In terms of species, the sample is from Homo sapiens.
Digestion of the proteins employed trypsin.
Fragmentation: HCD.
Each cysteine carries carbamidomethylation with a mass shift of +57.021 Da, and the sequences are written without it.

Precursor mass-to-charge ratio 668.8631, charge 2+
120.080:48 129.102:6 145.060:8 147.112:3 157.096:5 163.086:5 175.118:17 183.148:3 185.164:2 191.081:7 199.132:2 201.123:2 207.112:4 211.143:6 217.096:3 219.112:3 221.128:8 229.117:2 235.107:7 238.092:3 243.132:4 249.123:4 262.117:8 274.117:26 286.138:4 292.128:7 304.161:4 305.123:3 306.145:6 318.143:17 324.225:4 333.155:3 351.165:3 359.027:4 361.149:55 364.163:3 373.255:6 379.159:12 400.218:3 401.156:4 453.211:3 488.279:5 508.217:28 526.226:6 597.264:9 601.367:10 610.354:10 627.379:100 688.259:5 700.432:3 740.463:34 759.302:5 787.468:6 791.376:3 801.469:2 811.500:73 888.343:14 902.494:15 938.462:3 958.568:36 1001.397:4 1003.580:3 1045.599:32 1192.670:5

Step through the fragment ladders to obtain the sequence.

Taking the precursor at m/z 668.8631 with its charge of 2+, we get a neutral mass of 1335.712 Da.

y series, C-terminal residue first, counted from water plus a proton (19.018):
y1 175.118: +156.100 = R
y2 304.161: +129.043 = E
y ion 627.379: +323.218 = a gap that this step does not resolve
y ion 740.463: +113.084 = L/I
y ion 811.500: +71.037 = A
y ion 958.568: +147.068 = F
y ion 1045.599: +87.031 = S
y ion 1192.670: +147.071 = F
Subtracting the last y ion from MH+: 144.05 = a gap, perhaps G + S

b ladder from the N-terminus, baseline proton = 1.007:
b ion 145.060: +144.053 = a gap, perhaps G + S
b ion 292.128: +147.068 = F
b ion 379.159: +87.031 = S
b ion 526.226: +147.067 = F
b ion 597.264: +71.038 = A

That gives (144.053 Da)FSFAL(323.218 Da)ER; these steps do not settle the rest. L stands for leucine or isoleucine, which have the same mass.

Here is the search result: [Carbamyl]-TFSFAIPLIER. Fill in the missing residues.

The gap of 144.053 is [Carbamyl]-T, calculated 144.053.
The gap of 323.218 is PLI, calculated 323.221.
Whole peptide: calculated 1335.719 Da, measured 1335.712.

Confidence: 0.99
Annotated peaks: y5 627.379; y7 811.500; b3-H2O 361.149; imm. F 120.080; y8 958.568; y6 740.463; y9 1045.599; b4-H2O 508.217; b2-H2O 274.117; y1 175.118; b3 379.159; y5-NH3 610.354; b5 597.264; b1 145.060; b2 292.128; FS internal 235.107; IP internal 211.143; b4 526.226; SFA internal 306.145; y10 1192.670; FS-CO internal 207.112; y2 304.161; IE internal 243.132; IPL internal 324.225; FA internal 219.112; y3-NH3 400.218; a3 351.165; FSFA internal 453.211; FS-H2O internal 217.096; IP-CO internal 183.148